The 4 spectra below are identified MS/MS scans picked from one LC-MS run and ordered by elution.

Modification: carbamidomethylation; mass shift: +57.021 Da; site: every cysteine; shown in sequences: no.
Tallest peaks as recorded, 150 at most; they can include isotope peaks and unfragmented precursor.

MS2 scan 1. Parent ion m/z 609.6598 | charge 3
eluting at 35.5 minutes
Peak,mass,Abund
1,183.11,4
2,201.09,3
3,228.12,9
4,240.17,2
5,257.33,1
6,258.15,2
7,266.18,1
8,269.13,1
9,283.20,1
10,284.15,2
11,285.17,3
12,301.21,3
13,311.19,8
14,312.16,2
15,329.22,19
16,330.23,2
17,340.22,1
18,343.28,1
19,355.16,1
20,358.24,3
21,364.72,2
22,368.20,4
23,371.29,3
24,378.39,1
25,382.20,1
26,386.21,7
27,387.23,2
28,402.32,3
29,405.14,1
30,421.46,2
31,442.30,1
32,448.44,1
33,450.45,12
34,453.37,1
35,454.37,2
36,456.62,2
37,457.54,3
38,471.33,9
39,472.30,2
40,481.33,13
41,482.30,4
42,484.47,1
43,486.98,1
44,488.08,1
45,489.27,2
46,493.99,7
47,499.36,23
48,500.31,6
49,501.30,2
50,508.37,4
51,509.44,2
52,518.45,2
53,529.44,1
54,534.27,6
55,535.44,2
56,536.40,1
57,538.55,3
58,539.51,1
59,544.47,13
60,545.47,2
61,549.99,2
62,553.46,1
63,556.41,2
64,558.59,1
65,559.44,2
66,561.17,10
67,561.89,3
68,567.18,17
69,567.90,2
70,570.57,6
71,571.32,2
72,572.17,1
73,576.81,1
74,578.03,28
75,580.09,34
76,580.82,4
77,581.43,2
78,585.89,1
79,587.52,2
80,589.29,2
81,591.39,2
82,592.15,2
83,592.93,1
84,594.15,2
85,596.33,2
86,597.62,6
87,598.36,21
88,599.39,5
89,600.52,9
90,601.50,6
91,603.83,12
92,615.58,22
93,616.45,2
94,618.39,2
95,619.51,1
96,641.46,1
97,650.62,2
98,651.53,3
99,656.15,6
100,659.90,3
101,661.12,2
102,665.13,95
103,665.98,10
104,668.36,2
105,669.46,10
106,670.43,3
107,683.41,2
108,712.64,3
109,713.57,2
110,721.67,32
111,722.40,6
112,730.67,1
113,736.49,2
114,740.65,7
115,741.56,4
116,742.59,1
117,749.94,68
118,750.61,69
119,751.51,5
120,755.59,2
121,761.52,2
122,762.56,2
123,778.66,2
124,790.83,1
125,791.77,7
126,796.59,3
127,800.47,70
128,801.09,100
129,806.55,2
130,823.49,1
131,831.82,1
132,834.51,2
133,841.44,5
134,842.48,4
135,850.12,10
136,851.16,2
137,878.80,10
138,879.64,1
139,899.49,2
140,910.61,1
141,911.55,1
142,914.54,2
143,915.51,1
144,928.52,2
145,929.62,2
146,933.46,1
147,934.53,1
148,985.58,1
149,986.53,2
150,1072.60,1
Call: AGVTGIVAATSGSHTDALAK, near certain, 99%
Theoretical neutral mass: 1825.9534 Da
Matched intensity: 53%
Labelled peaks: [(402.32, "y4"), (618.39, "y6"), (899.49, "y9"), (450.45, "y9++"), (544.47, "y11++"), (580.09, "y12++"), (615.58, "y13++"), (665.13, "y14++"), (721.67, "y15++"), (749.94, "y16++"), (800.47, "y17++"), (850.12, "y18++"), (567.18, "y18+++"), (878.80, "y19++"), (228.12, "b3"), (329.22, "b4"), (386.21, "b5"), (499.36, "b6"), (598.36, "b7"), (669.46, "b8"), (311.19, "b4-H2O"), (368.20, "b5-H2O"), (722.40, "b9-H2O"), (471.33, "a6"), (481.33, "b6-H2O or y15+++"), (603.83, "prec-H2O+++"), (387.23, "b5 isotope"), (599.39, "b7 isotope"), (619.51, "y6 isotope"), (670.43, "b8 isotope")]

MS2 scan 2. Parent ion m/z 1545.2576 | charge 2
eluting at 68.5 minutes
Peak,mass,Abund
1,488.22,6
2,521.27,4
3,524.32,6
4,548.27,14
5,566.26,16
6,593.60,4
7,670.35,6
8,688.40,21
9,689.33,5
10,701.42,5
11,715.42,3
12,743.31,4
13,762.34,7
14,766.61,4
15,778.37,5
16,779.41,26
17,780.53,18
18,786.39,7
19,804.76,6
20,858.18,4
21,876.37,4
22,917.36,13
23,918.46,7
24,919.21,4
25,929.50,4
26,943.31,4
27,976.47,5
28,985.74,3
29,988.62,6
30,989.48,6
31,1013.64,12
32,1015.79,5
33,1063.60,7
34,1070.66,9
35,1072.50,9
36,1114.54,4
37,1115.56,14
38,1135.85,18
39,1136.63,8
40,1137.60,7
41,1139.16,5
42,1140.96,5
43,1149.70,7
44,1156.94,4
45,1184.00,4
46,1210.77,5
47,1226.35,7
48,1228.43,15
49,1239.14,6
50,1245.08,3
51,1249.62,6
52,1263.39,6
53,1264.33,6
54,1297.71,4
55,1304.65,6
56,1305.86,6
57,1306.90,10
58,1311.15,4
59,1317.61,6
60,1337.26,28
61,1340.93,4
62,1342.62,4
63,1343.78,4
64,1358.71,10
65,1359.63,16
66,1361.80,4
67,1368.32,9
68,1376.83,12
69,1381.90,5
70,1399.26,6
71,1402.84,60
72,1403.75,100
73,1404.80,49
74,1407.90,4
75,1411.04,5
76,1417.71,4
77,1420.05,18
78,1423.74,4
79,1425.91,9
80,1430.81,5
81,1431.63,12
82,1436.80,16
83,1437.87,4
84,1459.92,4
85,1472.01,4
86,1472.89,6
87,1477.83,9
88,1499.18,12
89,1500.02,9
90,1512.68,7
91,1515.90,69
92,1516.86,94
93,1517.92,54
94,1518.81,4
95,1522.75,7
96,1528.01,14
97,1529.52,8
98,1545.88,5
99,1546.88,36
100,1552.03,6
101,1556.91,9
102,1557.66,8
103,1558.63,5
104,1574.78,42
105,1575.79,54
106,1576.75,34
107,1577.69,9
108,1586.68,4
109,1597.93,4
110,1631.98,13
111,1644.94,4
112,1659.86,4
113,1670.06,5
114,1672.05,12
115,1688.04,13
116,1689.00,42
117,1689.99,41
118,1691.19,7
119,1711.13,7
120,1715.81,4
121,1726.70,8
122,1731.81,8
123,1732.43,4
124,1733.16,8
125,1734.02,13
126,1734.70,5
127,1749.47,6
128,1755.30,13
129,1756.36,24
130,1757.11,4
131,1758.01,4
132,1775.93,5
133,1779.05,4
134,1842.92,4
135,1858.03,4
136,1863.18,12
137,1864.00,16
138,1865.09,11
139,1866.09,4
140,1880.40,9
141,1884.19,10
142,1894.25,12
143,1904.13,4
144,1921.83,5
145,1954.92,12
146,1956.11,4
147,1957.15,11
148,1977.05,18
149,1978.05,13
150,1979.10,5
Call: HDVVDVNPHTLMTDIPGIFAGGDTVPSER, near certain, 99%
Theoretical neutral mass: 3088.4924 Da
Matched intensity: 21%
Labelled peaks: [(488.22, "y4"), (688.40, "y6"), (917.36, "y9"), (1402.84, "y14"), (1515.90, "y15"), (1731.81, "y17"), (566.26, "b5"), (779.41, "b7"), (1013.64, "b9"), (1114.54, "b10"), (1358.71, "b12"), (1574.78, "b14"), (1954.92, "b18"), (1115.56, "b21++"), (786.39, "y7-NH3"), (548.27, "b5-H2O"), (762.34, "b7-NH3"), (1210.77, "b11-NH3"), (1659.86, "a15"), (689.33, "y6 isotope"), (918.46, "y9 isotope"), (1956.11, "b18 isotope")]

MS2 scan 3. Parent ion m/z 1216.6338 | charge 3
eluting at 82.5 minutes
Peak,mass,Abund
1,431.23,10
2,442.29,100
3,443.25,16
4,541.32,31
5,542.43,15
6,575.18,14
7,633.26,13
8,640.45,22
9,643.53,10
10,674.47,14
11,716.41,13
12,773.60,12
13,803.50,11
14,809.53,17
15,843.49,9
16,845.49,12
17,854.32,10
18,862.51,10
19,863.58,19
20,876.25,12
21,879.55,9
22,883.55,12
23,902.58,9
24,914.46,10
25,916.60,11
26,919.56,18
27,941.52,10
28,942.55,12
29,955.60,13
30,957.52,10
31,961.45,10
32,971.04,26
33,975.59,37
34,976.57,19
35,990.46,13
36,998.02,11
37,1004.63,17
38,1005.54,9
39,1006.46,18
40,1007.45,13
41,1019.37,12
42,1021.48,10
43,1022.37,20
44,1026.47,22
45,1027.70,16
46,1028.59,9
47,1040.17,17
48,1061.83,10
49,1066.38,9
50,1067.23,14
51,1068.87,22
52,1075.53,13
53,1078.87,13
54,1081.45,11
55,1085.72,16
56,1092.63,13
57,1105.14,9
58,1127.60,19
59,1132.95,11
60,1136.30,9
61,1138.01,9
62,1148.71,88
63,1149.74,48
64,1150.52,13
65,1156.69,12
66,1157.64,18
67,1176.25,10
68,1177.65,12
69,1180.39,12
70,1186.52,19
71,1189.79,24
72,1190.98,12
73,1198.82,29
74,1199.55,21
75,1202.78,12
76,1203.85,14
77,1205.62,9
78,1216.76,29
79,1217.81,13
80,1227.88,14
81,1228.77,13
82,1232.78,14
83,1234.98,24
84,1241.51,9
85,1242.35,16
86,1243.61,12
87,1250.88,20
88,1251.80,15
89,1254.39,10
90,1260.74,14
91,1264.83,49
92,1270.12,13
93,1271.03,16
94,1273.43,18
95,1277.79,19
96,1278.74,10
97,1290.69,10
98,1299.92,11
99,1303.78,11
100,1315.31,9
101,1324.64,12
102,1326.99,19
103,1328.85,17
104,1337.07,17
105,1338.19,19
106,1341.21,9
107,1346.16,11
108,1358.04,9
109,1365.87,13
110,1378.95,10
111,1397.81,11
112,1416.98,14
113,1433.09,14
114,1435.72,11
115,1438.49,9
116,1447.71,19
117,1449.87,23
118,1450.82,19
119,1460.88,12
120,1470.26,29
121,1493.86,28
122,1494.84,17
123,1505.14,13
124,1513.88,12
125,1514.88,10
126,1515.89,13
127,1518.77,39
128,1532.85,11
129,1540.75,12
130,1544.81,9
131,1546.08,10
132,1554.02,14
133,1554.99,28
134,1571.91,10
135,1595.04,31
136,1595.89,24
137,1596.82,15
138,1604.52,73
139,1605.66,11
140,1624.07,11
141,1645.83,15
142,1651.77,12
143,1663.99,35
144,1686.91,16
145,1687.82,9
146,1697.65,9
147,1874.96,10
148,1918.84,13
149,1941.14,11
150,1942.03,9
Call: LFVIGEAGLTTALHEAGFILTDTEPDYVVLGETR, very likely, 90%
Theoretical neutral mass: 3646.8770 Da
Matched intensity: 19%
Labelled peaks: [(674.47, "y6"), (773.60, "y7"), (1148.71, "y10"), (1277.79, "y11"), (1378.95, "y12"), (1493.86, "y13"), (1595.04, "y14"), (1624.07, "b16"), (1941.14, "b19"), (1186.52, "b23++"), (1250.88, "b24++"), (1438.49, "b27++"), (1686.91, "b32++"), (975.59, "y17-H2O++"), (1264.83, "y23-H2O++"), (1149.74, "y10 isotope"), (1278.74, "y11 isotope"), (1494.84, "y13 isotope"), (1595.89, "y14 isotope"), (1942.03, "b19 isotope")]

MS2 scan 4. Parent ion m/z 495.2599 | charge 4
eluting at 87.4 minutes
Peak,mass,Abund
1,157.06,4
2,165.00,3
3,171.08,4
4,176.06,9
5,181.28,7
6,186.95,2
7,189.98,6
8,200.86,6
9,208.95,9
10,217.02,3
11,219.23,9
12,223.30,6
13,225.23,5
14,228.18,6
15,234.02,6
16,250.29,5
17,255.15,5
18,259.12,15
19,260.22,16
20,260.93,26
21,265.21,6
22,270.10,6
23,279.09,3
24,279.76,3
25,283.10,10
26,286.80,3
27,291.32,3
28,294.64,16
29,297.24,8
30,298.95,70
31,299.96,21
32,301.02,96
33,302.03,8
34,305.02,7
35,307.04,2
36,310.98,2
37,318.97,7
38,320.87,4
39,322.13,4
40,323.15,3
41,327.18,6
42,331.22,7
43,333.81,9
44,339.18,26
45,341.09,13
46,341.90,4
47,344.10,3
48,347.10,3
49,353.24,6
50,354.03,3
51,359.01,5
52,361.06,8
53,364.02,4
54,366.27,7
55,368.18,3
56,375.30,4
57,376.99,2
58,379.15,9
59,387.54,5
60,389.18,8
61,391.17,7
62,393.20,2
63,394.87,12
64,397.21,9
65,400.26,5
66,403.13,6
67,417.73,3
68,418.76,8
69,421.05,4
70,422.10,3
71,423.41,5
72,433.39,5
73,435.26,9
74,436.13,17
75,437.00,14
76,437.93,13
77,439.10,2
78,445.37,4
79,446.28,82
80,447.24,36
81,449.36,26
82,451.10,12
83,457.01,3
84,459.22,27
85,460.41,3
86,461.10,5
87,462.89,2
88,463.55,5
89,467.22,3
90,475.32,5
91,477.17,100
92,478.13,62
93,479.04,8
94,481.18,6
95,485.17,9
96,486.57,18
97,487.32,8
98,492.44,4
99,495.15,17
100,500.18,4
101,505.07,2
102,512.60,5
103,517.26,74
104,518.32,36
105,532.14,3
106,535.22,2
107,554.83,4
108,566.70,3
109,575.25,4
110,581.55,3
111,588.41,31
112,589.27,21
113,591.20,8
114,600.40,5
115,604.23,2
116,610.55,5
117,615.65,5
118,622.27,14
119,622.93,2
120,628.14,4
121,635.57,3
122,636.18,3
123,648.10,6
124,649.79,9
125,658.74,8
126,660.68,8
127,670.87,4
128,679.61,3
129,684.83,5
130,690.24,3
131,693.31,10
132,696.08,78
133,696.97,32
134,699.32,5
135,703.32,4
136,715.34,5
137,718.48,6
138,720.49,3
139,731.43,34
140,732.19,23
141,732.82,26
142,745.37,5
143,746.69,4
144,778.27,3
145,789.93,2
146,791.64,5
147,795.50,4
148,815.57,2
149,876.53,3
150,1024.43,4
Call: LKEIAYMHAEGFAAGELK, near certain, 99%
Theoretical neutral mass: 1977.0030 Da
Matched intensity: 21%
Labelled peaks: [(260.22, "y2"), (389.18, "y3"), (446.28, "y4"), (517.26, "y5"), (259.12, "y5++"), (588.41, "y6"), (294.64, "y6++"), (696.08, "b12++"), (731.43, "b13++")]

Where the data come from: Source species: Cutibacterium granulosum DSM 20700. The digestion used trypsin. Data were collected with CID fragmentation on Orbitrap Fusion Lumos. Fragment masses are of low resolution, good to about 0.5 m/z.